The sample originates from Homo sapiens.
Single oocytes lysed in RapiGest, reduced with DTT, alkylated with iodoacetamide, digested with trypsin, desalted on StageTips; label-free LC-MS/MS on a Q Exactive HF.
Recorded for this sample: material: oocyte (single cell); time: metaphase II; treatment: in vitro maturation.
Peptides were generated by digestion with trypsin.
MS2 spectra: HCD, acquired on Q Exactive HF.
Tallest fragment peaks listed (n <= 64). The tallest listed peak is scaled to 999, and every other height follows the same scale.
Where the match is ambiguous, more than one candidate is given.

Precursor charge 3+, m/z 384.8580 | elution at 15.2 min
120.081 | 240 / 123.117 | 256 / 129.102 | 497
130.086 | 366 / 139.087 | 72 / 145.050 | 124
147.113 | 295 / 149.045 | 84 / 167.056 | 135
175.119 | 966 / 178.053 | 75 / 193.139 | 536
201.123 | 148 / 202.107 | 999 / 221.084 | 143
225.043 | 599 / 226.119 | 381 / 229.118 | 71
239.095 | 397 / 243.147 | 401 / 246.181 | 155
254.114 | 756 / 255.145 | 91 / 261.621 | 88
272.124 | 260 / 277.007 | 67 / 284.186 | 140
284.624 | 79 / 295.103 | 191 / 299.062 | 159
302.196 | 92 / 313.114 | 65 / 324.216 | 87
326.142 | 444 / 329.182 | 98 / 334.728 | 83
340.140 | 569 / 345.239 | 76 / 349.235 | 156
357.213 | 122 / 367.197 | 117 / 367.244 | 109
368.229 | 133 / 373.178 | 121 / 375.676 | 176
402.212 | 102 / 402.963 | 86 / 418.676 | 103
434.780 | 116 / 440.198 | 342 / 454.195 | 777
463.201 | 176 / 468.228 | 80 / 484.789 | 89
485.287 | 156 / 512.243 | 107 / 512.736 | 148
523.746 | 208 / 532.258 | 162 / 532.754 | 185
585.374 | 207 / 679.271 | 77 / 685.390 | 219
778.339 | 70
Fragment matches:
* 147.113 = y1
* 246.181 = y2
* 679.271 = b6
* 778.339 = b7
* 129.102 = y1-H2O
* 130.086 = y1-NH3
* 357.213 = y3-H2O
* 468.228 = y8-H2O^2
* 532.258 = y9-H2O^2
* 532.754 = y9-NH3^2
Sequence: AQQLAEVEVK with a calcium ion in place of two protons (+37.947 Da); the site is not settled
Confidence: 0.40
Other possibilities: other [0.60]